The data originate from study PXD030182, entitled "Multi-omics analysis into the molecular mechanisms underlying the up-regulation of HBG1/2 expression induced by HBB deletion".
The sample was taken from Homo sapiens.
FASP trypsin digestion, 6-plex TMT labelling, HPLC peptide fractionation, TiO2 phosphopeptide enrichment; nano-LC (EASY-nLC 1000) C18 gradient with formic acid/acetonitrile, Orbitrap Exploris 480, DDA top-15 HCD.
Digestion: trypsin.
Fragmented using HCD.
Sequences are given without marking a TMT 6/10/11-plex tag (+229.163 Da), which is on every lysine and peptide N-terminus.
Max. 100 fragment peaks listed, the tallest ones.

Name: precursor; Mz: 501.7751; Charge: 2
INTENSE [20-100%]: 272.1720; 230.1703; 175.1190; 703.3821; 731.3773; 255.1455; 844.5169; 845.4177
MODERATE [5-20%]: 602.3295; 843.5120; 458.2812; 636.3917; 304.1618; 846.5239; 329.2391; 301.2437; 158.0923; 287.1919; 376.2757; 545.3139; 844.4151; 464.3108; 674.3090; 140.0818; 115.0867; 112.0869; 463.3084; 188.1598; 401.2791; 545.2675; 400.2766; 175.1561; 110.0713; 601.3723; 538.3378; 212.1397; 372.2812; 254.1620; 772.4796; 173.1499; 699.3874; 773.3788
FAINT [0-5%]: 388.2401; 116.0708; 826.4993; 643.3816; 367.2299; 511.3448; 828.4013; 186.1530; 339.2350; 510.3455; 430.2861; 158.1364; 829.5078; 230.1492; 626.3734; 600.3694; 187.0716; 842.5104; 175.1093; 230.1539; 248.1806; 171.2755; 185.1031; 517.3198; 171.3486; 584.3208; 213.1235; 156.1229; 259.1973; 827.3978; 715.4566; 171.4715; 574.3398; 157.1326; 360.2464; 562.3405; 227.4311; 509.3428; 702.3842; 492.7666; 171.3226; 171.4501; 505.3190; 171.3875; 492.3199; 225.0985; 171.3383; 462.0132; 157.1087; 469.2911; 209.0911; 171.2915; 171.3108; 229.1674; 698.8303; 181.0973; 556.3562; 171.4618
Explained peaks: 175.1190 [y1] | 272.1720 [y2] | 545.2675 [y5] | 674.3090 [y6] | 329.2391 [b1] | 458.2812 [b2] | 545.3139 [b3] | 602.3295 [b4] | 731.3773 [b5] | 157.1087 [y1-H2O] | 158.0923 [y1-NH3] | 254.1620 [y2-H2O] | 255.1455 [y2-NH3] | 584.3208 [b4-H2O] | 301.2437 [a1] | 430.2861 [a2] | 517.3198 [a3] | 574.3398 [a4] | 703.3821 [a5] | 492.7666 [precursor-H2O²⁺] | 112.0869 [imm(R-NH3)] | 230.1703 [cleaved tag]
Suggested sequence: VESGEPR, probability 0.95
Modifications: only the fixed ones
Monoisotopic mass: 1001.5345 Da
Cleavages seen: 6 of 6
From protein: Protein zwilch homolog (ZWILCH, Q9H900)
Residues: 253-259